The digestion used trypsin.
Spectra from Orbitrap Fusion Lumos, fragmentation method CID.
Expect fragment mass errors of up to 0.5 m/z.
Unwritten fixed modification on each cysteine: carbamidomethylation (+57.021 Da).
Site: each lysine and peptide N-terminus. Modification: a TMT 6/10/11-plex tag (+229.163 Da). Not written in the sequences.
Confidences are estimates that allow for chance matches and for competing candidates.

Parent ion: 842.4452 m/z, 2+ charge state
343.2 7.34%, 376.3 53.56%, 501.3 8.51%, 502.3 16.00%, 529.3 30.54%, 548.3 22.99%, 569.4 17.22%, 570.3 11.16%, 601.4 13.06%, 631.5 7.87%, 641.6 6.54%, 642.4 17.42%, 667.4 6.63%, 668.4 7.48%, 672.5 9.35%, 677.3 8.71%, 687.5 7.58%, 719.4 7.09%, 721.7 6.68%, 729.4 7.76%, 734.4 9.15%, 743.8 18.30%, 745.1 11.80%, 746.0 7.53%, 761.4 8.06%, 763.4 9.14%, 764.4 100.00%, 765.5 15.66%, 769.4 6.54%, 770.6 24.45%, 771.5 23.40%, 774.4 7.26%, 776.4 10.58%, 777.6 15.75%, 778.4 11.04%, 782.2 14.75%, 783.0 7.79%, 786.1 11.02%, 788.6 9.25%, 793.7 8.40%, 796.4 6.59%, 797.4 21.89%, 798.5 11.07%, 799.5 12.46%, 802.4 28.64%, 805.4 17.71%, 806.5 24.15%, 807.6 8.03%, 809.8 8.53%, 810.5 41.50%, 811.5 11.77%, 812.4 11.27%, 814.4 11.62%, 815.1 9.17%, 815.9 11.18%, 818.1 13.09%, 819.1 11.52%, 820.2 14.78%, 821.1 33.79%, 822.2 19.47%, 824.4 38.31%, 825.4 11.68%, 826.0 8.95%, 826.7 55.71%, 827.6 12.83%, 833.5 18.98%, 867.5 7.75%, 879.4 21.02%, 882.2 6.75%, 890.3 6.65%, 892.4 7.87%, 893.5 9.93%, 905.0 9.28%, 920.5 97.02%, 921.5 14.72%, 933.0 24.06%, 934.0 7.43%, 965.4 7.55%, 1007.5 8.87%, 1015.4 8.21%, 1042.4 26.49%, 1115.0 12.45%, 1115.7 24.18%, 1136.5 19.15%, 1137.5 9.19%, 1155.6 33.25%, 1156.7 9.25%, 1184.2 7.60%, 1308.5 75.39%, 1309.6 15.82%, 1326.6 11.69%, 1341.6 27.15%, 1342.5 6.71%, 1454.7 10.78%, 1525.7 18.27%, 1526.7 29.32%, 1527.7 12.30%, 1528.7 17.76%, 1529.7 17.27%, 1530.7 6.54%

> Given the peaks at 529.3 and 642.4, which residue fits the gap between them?
The step is 113.1; leucine or isoleucine (L/I) has residue mass 113.1 and matches it.

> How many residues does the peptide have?
Number of residues: 11.

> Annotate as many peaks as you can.
  343.2 b(1)+
  376.3 y(1)+
  501.3 a(3)+
  529.3 b(3)+
  548.3 y(3)+
  642.4 b(4)+
  677.3 y(4)+
  764.4 y(5)+
  765.5 y(5)+ 13C
  805.4 b(5)+
  833.5 parent-H2O++
  879.4 y(6)+
  892.4 a(6)+
  920.5 b(6)+
  921.5 b(6)+ 13C
  1007.5 b(7)+
  1042.4 y(7)+
  1136.5 b(8)+
  1137.5 b(8)+ 13C
  1155.6 y(8)+
  1156.7 y(8)+ 13C
  1308.5 b(10)+
  1309.6 b(10)+ 13C
  1341.6 y(10)+
  1342.5 y(10)+ 13C

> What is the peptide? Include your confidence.
LGELYDSEGDK (near certain)